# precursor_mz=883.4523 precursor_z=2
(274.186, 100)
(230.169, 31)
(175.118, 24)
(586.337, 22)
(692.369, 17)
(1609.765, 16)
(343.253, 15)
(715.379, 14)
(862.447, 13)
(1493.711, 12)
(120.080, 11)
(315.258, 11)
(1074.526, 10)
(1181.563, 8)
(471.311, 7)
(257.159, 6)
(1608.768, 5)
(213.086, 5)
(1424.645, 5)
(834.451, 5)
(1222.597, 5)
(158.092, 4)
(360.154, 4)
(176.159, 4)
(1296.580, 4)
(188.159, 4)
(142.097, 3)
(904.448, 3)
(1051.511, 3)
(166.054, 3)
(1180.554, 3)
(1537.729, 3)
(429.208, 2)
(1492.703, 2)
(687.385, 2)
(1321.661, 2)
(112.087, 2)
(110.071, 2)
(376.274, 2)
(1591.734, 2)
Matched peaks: 175.118 -> y1 +R | 274.186 -> y2 +V | 692.369 -> y6 | 904.448 -> y8 +PD | 1051.511 -> y9 +F | 1180.554 -> y10 +E | 343.253 -> b1 +[TMT6plex]-L | 471.311 -> b2 +Q | 586.337 -> b3 +D | 715.379 -> b4 +E | 862.447 -> b5 +F | 1074.526 -> b7 +PD | 1492.703 -> b11 | 158.092 -> y1-NH3 | 257.159 -> y2-NH3 | 429.208 -> y4-NH3 | 315.258 -> a1 | 687.385 -> a4 | 834.451 -> a5 | 213.086 -> int. PD | 360.154 -> int. FPD | 112.087 -> imm R-NH3 | 120.080 -> imm F | 230.169 -> whole tag
Ranking:
#1 [TMT6plex]-LQDEFPDFVGDVR - firm
Monoisotopic mass: 1764.8886 Da; Matched intensity: 80%; Bond coverage: 8 of 12; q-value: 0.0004; Protein: Alanine--glyoxylate aminotransferase 2, mitochondrial (NEMVEDRAFT_v1g214753, A7SMZ4); Position in protein: 374-386; Protein's organism: Nematostella vectensis; Order not shown by the fragments: P6-D7, F8-D11

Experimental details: Source organism: Nematostella vectensis. Sample conditions: material: decellularized mesoglea (extracellular matrix). The protease here was trypsin. Spectra were acquired on Q Exactive.